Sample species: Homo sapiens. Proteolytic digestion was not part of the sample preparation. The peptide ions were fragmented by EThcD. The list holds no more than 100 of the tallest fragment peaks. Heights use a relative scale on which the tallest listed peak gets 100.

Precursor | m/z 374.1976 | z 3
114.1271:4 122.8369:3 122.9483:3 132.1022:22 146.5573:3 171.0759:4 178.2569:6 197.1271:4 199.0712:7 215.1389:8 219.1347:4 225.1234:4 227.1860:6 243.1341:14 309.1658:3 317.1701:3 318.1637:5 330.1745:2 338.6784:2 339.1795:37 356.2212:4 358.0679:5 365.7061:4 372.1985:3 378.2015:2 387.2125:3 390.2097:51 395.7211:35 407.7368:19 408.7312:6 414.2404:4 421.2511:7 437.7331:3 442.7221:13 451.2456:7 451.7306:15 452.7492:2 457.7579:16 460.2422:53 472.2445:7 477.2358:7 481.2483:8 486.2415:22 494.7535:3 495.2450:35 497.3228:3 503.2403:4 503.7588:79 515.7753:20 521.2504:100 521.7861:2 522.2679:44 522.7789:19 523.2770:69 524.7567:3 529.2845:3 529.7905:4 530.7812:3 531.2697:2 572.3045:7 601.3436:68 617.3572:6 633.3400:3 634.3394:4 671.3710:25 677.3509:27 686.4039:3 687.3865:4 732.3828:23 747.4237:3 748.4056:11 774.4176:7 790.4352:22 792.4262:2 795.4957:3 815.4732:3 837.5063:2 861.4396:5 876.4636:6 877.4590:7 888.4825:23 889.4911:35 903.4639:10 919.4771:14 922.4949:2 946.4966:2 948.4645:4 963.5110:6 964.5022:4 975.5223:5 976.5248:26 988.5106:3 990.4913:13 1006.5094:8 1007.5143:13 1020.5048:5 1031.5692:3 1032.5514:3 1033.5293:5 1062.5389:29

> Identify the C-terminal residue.
That is leucine or isoleucine (L/I).

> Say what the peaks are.
y1 at 132.1022, b2-H2O at 199.0712, internal-IE-CO at 215.1389, y2 at 219.1347, internal-IE-H2O at 225.1234, internal-IE at 243.1341, c5++ at 339.1795, b6-H2O++ at 378.2015, b6++ at 387.2125, c3 at 390.2097, c6++ at 395.7211, b7-H2O++ at 442.7221, b7++ at 451.7306, c7++ at 460.2422, b8-H2O++ at 486.2415, b8++ at 495.2450, c8++ at 503.7588, c4 at 521.2504, z5 at 601.3436, y5 at 617.3572, c5 at 677.3509, z6 at 732.3828, y6 at 748.4056, c6 at 790.4352, z7 at 888.4825, z7+H at 889.4911, c7 at 919.4771, z8 at 975.5223, z8+H at 976.5248, c8 at 1006.5094

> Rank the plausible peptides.
ESRMRIESL
Chance of being right: 0.99
Competing matches: nothing close